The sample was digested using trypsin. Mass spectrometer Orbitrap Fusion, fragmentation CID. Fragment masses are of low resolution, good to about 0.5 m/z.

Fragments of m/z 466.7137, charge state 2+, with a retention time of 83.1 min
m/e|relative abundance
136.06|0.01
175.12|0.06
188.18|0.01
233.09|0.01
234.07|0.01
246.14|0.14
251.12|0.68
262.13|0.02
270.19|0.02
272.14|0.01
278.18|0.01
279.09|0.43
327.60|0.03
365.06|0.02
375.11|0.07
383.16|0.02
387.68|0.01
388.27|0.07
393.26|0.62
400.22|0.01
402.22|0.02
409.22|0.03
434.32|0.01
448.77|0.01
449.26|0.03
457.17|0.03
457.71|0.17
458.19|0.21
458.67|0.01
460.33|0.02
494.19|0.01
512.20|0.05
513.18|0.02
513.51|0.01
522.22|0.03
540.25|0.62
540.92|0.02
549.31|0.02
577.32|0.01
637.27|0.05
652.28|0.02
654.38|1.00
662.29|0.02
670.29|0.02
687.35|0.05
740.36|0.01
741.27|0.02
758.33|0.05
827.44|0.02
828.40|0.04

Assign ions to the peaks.
y1: 175.12
y2: 246.14
y3: 393.26
y5: 654.38
y5++: 327.60
y6++: 409.22
b2: 279.09
b5: 687.35
b6: 758.33
y5-NH3: 637.27
b3-H2O: 375.11
b4-H2O: 522.22
b5-NH3: 670.29
a2: 251.12
a4: 512.20
y4 or b4: 540.25
parent-H2O++: 457.71

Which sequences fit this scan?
{"DYNFFAR": 0.99}